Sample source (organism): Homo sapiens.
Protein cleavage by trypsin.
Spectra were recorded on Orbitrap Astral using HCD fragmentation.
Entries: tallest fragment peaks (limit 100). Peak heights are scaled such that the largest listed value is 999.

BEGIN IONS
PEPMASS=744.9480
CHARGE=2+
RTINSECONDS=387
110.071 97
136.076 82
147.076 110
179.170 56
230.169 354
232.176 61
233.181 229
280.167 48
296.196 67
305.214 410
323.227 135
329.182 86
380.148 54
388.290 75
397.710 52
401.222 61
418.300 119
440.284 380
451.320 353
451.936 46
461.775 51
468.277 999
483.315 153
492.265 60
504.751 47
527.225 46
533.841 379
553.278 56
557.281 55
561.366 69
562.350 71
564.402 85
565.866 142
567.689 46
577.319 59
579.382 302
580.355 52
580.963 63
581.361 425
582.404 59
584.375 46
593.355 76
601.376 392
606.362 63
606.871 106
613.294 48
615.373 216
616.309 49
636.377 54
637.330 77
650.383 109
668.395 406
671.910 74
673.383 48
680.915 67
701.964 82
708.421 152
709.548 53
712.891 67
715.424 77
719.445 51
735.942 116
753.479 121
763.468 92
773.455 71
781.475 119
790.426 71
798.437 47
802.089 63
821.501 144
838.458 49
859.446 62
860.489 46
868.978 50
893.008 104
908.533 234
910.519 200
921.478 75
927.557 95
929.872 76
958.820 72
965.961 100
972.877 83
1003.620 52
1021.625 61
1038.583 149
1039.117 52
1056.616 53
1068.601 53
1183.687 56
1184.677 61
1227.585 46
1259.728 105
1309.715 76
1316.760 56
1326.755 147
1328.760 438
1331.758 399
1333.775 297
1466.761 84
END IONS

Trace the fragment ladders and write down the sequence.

Precursor: m/z 744.9480; charge: 2+; neutral mass: 1487.881 Da.

y series, reading in from the C-terminus, initial value water plus a proton (19.018):
y1 451.320: +432.302 = K(+304.21)
y2 579.382: +128.062 = Q
y3 708.421: +129.039 = E
y4 821.501: +113.080 = L/I
y5 908.533: +87.032 = S
y6 1021.625: +113.092 = L/I
Interval from the last y ion to the full peptide (MH+): 467.26 = Y with the terminal +304.21

b-ion ladder, read starting at the N-terminus, from a single proton (1.007):
b1 468.277: +467.270 = Y with the terminal +304.21
b2 581.361: +113.084 = L/I
b3 668.395: +87.034 = S
b4 781.475: +113.080 = L/I
b5 910.519: +129.044 = E
b6 1038.583: +128.064 = Q
Step from the last b ion to MH+ less water: 432.30 = K(+304.21)

Answer: the peptide is [TMTpro]-YLSLEQK[TMTpro], with calculated mass 1487.884 Da. Caveat: nothing in these steps tells L from I.

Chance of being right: 0.99
Peak labels: 468.277 (b1+) | 581.361 (b2+) | 305.214 (cleaved tag) | 668.395 (b3+) | 440.284 (a1+) | 451.320 (y1+) | 579.382 (y2+) | 908.533 (y5+) | 910.519 (b5+) | 708.421 (y3+) | 1038.583 (b6+) | 821.501 (y4+) | 753.479 (a4+) | 781.475 (b4+) | 735.942 (precursor-H2O++) | 650.383 (b3-H2O+) | 763.468 (b4-H2O+) | 136.076 (immonium Y) | 562.350 (y2-NH3+) | 561.366 (y2-H2O+) | 1021.625 (y6+) | 1003.620 (y6-H2O+)